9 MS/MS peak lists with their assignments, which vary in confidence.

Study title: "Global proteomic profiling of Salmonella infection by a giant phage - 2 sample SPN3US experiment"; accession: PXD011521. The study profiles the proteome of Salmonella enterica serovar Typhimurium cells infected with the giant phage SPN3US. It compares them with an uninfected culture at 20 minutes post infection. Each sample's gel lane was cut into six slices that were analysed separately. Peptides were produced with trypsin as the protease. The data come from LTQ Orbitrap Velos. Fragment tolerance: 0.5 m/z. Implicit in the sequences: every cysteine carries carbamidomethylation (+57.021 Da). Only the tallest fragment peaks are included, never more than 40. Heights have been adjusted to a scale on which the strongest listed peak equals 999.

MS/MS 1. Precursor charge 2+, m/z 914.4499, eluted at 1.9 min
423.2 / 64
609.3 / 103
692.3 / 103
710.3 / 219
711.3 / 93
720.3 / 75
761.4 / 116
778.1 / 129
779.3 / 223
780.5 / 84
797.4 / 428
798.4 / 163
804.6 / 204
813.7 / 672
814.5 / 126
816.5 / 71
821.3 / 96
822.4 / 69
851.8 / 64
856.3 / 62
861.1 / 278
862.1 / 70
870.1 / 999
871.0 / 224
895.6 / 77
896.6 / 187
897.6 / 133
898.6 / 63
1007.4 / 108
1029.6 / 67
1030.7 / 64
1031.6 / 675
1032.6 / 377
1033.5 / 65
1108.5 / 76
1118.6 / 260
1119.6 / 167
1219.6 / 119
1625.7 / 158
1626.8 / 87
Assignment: STYAN(deam)ATSPLTGFLEALA 85%
Theoretical neutral mass: 1826.8938 Da | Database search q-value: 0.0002
Peak identities: 720.3 = y7; 821.3 = y8; 1031.6 = y10; 1118.6 = y11; 1219.6 = y12; 423.2 = b4; 609.3 = b6; 710.3 = b7; 797.4 = b8; 1007.4 = b10; 1108.5 = b11; 1625.7 = b16; 692.3 = b7-H2O; 779.3 = b8-H2O; 711.3 = b7 M+1; 780.5 = b8-H2O M+1; 798.4 = b8 M+1; 1032.6 = y10 M+1; 1119.6 = y11 M+1; 1626.8 = b16 M+1

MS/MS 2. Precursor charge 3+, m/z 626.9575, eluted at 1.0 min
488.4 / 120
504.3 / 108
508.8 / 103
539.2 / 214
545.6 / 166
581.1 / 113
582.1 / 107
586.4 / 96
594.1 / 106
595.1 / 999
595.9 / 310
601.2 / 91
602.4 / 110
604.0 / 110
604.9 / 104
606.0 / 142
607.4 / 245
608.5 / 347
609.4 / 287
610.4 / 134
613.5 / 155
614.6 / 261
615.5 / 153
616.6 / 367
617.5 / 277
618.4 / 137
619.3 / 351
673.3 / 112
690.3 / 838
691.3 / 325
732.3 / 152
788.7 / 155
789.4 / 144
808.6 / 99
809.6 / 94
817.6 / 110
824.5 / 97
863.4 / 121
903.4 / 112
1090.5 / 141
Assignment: MIQEQ(deam)TMLNVADNSGAR 50%; or MIQ(deam)EQTMLNVADNSGAR 40%
Peak identities, taking the likeliest candidate: 504.3 = y5; 619.3 = y6; 690.3 = y7; 903.4 = y9; 508.8 = y10++; 732.3 = b6; 863.4 = b7; 1090.5 = b9; 595.1 = b10++; 817.6 = b15++; 601.2 = y6-H2O; 673.3 = y7-NH3; 586.4 = b10-H2O++; 691.3 = y7 M+1

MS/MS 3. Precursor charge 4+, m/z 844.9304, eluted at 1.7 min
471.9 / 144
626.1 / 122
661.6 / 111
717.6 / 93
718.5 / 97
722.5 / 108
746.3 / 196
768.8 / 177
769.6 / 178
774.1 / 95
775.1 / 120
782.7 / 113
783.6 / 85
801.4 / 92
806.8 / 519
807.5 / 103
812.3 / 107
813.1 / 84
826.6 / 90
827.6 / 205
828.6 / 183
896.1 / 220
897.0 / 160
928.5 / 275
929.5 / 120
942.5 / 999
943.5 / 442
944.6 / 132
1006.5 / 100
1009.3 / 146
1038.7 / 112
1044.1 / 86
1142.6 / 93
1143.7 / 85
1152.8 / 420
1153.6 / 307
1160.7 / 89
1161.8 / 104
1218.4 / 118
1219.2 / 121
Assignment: HHQTYVNNANAALENLPEFASLPVE(me)ELITK 20%; or HHQTYVNNANAALENLPEFASLPVEE(me)LITK 20%
Peak identities, taking the likeliest candidate: 746.3 = y6; 942.5 = y8; 471.9 = y8++; 1142.6 = y10; 626.1 = b11++; 661.6 = b12++; 782.7 = b14++; 896.1 = b16++; 1009.3 = b18++; 1161.8 = b21++; 1218.4 = b22++; 1006.5 = b27+++; 1044.1 = b28+++; 1038.7 = y9-NH3; 1152.8 = b21-H2O++; 943.5 = y8 M+1

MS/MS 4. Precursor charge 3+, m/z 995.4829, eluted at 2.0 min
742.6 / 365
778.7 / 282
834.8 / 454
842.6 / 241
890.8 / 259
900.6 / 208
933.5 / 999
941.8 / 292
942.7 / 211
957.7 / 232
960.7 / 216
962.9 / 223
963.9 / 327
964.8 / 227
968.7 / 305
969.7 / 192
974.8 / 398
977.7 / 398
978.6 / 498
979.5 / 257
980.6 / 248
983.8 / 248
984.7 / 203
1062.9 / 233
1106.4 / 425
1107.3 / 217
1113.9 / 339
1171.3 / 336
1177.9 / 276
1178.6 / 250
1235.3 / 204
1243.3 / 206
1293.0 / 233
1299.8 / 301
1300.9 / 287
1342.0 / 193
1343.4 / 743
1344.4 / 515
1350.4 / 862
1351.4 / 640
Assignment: VWTDEE(me)SNQTIIAGM(ox)GELHLDIIVDR 20%; or VWTDE(me)ESNQTIIAGM(ox)GELHLDIIVDR 10%; or VWTD(me)EESNQTIIAGM(ox)GELHLDIIVDR 5%
Peak identities, taking the likeliest candidate: 742.6 = y13++; 834.8 = y15++; 941.8 = y17++; 1106.4 = y20++; 1177.9 = y21++; 1299.8 = y23++; 1350.4 = y24++; 900.6 = y24+++; 1062.9 = y19++ or b19-H2O++

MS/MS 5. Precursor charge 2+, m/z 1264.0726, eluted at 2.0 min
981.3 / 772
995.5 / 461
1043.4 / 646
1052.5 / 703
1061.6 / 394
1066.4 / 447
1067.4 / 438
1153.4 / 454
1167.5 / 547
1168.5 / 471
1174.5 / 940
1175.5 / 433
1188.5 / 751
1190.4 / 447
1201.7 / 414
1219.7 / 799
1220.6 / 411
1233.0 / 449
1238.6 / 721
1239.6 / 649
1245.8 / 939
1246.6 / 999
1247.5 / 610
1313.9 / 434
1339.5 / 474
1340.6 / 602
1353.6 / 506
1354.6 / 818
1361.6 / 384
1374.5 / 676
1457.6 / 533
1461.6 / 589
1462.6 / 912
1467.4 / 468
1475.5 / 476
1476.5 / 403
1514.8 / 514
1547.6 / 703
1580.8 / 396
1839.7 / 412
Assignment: none found

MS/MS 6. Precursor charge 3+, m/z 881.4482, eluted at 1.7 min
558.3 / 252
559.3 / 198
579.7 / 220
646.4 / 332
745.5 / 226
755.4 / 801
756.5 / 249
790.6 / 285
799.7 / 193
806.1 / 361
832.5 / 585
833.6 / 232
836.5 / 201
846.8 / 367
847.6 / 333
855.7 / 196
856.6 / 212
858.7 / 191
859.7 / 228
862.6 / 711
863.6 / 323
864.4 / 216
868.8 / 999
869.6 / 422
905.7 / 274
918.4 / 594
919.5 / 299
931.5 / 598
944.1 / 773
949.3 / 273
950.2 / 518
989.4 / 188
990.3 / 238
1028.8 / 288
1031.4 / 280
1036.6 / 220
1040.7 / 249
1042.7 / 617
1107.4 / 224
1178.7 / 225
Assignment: IAQ(deam)FNVVSEAHNEGTIVSVSDGVIR 35%; or IAQFN(deam)VVSEAHNEGTIVSVSDGVIR 35%; or IAQFNVVSEAHN(deam)EGTIVSVSDGVIR 10%
Peak identities, taking the likeliest candidate: 646.4 = y6; 745.5 = y7; 832.5 = y8; 931.5 = y9; 989.4 = b9; 856.6 = b16++; 1042.7 = b20++; 558.3 = b5-NH3; 990.3 = b19-H2O++; 833.6 = y8 M+1

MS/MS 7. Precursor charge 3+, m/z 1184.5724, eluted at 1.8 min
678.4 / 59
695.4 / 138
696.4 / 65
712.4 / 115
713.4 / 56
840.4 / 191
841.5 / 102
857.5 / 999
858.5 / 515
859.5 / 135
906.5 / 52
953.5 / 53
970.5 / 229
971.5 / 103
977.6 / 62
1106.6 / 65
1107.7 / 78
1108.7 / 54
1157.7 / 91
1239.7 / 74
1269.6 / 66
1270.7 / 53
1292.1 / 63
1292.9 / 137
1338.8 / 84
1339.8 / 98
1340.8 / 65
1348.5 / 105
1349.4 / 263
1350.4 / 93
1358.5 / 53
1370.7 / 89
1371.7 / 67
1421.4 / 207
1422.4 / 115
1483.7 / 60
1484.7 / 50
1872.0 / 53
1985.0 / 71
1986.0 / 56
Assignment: EANNLGIPVFAIVDTNSDPDGVD(-h2o)FVIPGNDDAIR 15%; or EANNLGIPVFAIVDTNSDPD(-h2o)GVDFVIPGNDDAIR 15%
Peak identities, taking the likeliest candidate: 857.5 = y8; 970.5 = y9; 1107.7 = y21++; 712.4 = b7; 1239.7 = b12; 1338.8 = b13; 1348.5 = b26++; 840.4 = y8-NH3; 953.5 = y9-NH3; 695.4 = b7-NH3; 696.4 = b7-NH3 M+1; 713.4 = b7 M+1; 841.5 = y8-NH3 M+1; 858.5 = y8 M+1; 971.5 = y9 M+1

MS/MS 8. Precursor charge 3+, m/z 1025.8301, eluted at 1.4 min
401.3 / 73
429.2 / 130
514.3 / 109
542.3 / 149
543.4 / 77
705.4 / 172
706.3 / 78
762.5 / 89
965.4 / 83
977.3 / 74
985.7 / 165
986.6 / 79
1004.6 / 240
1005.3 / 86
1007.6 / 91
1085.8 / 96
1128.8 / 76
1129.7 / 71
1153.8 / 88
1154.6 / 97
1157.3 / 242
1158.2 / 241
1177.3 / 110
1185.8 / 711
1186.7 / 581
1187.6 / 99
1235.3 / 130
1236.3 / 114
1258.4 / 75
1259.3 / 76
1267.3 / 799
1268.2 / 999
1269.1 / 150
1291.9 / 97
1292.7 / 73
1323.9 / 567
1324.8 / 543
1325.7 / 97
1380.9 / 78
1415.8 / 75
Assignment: FPAIIYGGSEAPIAIELDHDQVM(ox)NMQAK via the M+1 peak 30%; or FPAIIYGGSEAPIAIELDHDQVM(ox)N(deam)MQAK 15%; or FPAIIYGGSEAPIAIELDHDQVMN(deam)M(ox)QAK 10%; or FPAIIYGGSEAPIAIELDHDQ(deam)VM(ox)NMQAK 10%
Peak identities, taking the likeliest candidate: 965.4 = y8; 1128.8 = y20++; 1157.3 = y21++; 1185.8 = y22++; 1267.3 = y23++; 1323.9 = y24++; 1415.8 = y26++; 429.2 = b4; 542.3 = b5; 705.4 = b6; 762.5 = b7; 1258.4 = y23-H2O++; 514.3 = a5; 706.3 = b6 M+1

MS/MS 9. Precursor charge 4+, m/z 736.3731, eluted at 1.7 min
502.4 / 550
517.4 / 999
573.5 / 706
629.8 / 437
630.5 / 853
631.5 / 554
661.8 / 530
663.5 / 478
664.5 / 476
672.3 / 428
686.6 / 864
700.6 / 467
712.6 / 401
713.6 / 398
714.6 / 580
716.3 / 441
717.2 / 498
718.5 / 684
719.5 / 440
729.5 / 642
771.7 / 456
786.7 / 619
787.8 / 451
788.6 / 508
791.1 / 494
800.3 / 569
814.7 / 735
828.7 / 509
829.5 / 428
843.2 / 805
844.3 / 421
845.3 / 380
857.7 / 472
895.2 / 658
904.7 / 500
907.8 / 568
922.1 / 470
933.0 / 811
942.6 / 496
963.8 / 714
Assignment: SVN(deam)DVKEDEQILDIGDASAQQLAEILK 40%; or SVNDVKEDEQ(deam)ILDIGDASAQQLAEILK 30%
Peak identities, taking the likeliest candidate: 502.4 = y4; 573.5 = y5; 686.6 = y6; 814.7 = y7; 942.6 = y8; 786.7 = y15++; 963.8 = y18++; 922.1 = b17++; 843.2 = y16++ or y23+++